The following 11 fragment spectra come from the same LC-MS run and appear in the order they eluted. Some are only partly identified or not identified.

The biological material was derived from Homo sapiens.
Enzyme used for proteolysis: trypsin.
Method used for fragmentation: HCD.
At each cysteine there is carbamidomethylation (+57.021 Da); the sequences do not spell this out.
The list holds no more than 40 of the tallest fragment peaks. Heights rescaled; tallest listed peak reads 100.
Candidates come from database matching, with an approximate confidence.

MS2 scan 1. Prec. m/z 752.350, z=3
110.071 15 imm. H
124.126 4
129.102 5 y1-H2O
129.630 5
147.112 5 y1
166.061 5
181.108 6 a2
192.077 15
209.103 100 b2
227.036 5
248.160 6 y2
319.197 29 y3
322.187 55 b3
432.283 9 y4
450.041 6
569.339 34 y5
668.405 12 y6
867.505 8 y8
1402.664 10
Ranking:
  AHLSSDDSNSNGDSAQVHIATK with an M+1 precursor 0.90
PTMs: none | Calculated monoisotopic mass: 2253.0258 Da | Bond coverage: 9 of 21

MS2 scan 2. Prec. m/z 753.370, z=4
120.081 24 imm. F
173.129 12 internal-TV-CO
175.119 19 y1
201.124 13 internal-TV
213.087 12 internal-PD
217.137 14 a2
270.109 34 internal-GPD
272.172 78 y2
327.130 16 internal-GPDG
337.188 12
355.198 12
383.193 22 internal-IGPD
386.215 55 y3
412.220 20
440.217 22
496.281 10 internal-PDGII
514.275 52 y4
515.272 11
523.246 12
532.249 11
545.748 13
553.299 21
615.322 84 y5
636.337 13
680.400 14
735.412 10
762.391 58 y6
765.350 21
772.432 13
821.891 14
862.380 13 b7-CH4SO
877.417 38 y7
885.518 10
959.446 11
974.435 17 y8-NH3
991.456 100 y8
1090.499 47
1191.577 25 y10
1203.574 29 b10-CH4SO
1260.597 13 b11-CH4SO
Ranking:
  MLNYM[Oxidation]EQEVIGPDGIITVNDFTQNPR 0.45
  M[Oxidation]LNYMEQEVIGPDGIITVNDFTQNPR 0.45
Localization is not certain.

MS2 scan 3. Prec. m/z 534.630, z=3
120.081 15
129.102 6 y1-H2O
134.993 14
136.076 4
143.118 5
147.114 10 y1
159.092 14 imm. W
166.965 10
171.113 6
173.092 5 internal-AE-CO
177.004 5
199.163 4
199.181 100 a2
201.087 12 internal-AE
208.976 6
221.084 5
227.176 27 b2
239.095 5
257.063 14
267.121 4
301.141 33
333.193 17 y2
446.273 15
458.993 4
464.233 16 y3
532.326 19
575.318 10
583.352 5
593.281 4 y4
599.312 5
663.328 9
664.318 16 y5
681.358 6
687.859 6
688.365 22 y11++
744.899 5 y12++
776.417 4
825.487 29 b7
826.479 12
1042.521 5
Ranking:
  LIIRAEELAQ[Deamidated]MWK 0.99
PTMs: deamidation on Q10 | Calculated monoisotopic mass: 1600.8647 Da | Bond coverage: 8 of 12

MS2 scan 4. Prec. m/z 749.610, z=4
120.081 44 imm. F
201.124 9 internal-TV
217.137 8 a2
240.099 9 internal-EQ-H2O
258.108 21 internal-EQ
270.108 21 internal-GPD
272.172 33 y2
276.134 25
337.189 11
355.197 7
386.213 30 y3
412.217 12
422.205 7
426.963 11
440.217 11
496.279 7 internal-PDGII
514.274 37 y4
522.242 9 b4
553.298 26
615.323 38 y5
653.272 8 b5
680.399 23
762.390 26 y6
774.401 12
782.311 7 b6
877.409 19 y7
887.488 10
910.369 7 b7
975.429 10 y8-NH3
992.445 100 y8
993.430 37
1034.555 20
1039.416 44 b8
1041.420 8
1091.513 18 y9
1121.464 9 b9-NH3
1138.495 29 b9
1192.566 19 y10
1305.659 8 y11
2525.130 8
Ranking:
  MLNYMEQEVIGPDGIITVN[Deamidated]DFTQNPR 0.99
PTMs: deamidation on N19 | Calculated monoisotopic mass: 2994.4103 Da | Bond coverage: 16 of 25

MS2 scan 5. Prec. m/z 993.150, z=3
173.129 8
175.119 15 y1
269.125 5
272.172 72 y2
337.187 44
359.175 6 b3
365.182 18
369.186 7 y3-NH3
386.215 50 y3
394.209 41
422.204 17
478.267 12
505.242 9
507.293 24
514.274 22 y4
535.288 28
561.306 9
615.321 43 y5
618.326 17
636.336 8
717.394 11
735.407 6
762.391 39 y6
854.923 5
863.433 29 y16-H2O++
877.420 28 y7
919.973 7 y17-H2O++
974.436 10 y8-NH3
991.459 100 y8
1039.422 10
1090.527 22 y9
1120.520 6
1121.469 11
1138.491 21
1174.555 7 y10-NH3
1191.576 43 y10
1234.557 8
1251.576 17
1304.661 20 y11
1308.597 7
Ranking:
  MLNYIEQEVIGPDGLITVNDFTQNPR with an M+1 precursor 0.65
  MLNYIEQ[Deamidated]EVIGPDGLITVNDFTQNPR 0.20
Deamidation and a 13C precursor both add about 1 Da.

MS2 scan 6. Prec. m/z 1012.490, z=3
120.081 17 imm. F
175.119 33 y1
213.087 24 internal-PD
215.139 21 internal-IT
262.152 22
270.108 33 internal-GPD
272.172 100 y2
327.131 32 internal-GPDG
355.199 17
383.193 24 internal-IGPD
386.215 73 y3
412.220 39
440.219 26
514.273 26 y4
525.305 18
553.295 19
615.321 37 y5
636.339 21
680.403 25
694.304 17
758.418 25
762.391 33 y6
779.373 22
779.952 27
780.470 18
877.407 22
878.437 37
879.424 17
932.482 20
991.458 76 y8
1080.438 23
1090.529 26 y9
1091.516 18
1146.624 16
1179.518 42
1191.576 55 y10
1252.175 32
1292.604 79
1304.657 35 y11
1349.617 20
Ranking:
  [Carbamyl]-M[Oxidation]LNYIEQEVIGPDGLITVNDFTQNPR 0.90
PTMs: carbamylation on the N-terminus and oxidation on M1 | Calculated monoisotopic mass: 3034.4706 Da | Bond coverage: 10 of 25

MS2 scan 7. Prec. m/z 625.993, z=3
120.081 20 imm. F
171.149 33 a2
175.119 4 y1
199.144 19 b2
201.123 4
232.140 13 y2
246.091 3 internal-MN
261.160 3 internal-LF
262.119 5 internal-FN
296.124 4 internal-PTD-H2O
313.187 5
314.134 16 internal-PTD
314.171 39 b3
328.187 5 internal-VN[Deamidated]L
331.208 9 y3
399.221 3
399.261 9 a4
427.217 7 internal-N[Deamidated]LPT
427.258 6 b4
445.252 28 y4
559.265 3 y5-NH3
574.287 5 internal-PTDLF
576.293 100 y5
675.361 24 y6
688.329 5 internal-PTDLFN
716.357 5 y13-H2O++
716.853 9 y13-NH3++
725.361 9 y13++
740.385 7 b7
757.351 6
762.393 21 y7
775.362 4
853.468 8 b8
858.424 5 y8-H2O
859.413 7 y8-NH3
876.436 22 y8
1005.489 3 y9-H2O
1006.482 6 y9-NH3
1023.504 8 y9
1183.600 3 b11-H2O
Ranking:
  VVN[Deamidated]LPTDLFNSVMNVGR 0.99
PTMs: deamidation on N3 | Calculated monoisotopic mass: 1874.9560 Da | Bond coverage: 13 of 16

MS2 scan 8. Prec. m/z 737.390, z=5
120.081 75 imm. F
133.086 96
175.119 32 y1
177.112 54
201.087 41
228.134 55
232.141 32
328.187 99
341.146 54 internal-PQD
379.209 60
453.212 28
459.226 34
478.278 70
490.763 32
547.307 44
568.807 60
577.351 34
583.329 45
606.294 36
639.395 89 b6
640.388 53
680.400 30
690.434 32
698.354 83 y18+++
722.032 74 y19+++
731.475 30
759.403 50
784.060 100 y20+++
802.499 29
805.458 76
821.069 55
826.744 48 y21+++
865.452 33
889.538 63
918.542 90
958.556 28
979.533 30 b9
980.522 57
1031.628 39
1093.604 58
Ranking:
  AAIRVQPQDLIQWAADYFEALSRGETPPVRER 0.60

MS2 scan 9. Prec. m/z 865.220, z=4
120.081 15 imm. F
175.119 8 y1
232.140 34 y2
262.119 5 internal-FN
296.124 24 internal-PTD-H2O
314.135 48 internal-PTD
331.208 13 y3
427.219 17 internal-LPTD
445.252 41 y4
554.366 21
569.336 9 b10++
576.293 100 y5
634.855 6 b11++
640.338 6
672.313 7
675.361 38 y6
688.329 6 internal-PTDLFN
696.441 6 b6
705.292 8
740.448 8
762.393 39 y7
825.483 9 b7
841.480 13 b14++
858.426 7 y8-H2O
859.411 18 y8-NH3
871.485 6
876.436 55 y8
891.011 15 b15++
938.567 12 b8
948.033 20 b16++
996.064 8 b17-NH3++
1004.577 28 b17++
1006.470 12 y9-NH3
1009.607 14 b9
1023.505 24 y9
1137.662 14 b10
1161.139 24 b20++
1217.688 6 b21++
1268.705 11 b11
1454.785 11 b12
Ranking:
  LIIRAEELAQMWKVVNLPTDLFNSVMNVGR with an M+1 precursor 0.90
PTMs: none | Calculated monoisotopic mass: 3455.8421 Da | Bond coverage: 21 of 29

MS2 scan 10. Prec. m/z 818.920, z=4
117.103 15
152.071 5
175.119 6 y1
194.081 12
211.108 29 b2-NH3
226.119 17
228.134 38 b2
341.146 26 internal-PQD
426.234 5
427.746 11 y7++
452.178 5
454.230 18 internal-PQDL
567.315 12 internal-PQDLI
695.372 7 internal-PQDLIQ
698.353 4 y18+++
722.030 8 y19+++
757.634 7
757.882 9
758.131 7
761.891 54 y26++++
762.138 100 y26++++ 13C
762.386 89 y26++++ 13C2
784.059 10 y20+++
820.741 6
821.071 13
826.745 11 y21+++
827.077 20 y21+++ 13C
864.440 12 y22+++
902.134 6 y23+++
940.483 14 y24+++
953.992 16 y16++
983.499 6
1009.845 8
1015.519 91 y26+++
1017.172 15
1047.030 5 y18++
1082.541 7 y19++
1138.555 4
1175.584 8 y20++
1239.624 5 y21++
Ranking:
  VQPQDLIQWAADYFEALSRGETPPVRER with an M+1 precursor 0.90
PTMs: none | Calculated monoisotopic mass: 3270.6422 Da | Bond coverage: 11 of 27

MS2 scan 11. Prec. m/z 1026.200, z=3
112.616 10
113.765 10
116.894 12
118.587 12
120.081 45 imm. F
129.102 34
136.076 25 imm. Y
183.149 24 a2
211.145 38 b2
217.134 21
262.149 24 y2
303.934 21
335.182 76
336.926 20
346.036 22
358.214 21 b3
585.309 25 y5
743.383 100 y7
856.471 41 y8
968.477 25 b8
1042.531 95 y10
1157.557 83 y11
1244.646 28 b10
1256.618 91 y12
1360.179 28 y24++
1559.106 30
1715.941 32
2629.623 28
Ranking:
  IPFSTFQFLYTYIAKVDGEISASHVSR 0.90
PTMs: none | Calculated monoisotopic mass: 3075.5706 Da | Bond coverage: 11 of 26